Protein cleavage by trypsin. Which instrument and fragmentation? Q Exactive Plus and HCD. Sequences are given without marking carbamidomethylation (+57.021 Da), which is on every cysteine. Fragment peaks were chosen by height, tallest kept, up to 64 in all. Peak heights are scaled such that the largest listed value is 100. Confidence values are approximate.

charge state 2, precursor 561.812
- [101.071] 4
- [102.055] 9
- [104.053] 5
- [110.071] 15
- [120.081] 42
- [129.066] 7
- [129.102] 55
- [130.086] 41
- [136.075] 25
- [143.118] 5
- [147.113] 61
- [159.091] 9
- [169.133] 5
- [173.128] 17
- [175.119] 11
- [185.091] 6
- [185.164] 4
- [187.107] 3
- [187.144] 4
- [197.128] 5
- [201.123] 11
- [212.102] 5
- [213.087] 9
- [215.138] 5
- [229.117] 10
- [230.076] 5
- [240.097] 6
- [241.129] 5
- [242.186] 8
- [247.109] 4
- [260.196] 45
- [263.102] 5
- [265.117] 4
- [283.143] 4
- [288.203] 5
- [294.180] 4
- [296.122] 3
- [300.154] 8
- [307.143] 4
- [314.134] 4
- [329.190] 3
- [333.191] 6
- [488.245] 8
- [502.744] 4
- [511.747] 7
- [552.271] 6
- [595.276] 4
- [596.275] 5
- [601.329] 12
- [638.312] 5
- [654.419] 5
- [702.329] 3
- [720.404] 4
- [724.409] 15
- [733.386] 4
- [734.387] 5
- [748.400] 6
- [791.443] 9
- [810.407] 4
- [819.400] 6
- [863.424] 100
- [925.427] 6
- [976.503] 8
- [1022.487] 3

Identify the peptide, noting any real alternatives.
TRTELFDLK
Conf.: 99%

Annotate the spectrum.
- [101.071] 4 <?>
- [102.055] 9 <E immonium>
- [104.053] 5 <?>
- [110.071] 15 <?>
- [120.081] 42 <F immonium>
- [129.066] 7 <?>
- [129.102] 55 <y1-H2O>
- [130.086] 41 <y1-NH3>
- [136.075] 25 <?>
- [143.118] 5 <?>
- [147.113] 61 <y1>
- [159.091] 9 <?>
- [169.133] 5 <?>
- [173.128] 17 <?>
- [175.119] 11 <?>
- [185.091] 6 <?>
- [185.164] 4 <?>
- [187.107] 3 <?>
- [187.144] 4 <?>
- [197.128] 5 <?>
- [201.123] 11 <int(DL-CO)>
- [212.102] 5 <?>
- [213.087] 9 <?>
- [215.138] 5 <?>
- [229.117] 10 <int(DL)>
- [230.076] 5 <?>
- [240.097] 6 <?>
- [241.129] 5 <b2-NH3>
- [242.186] 8 <y2-H2O>
- [247.109] 4 <?>
- [260.196] 45 <y2>
- [263.102] 5 <int(FD)>
- [265.117] 4 <?>
- [283.143] 4 <?>
- [288.203] 5 <?>
- [294.180] 4 <?>
- [296.122] 3 <?>
- [300.154] 8 <?>
- [307.143] 4 <?>
- [314.134] 4 <?>
- [329.190] 3 <?>
- [333.191] 6 <?>
- [488.245] 8 <b4>
- [502.744] 4 <?>
- [511.747] 7 <?>
- [552.271] 6 <?>
- [595.276] 4 <?>
- [596.275] 5 <?>
- [601.329] 12 <b5>
- [638.312] 5 <?>
- [654.419] 5 <?>
- [702.329] 3 <?>
- [720.404] 4 <a6>
- [724.409] 15 <?>
- [733.386] 4 <?>
- [734.387] 5 <?>
- [748.400] 6 <b6>
- [791.443] 9 <?>
- [810.407] 4 <?>
- [819.400] 6 <?>
- [863.424] 100 <b7>
- [925.427] 6 <?>
- [976.503] 8 <b8>
- [1022.487] 3 <?>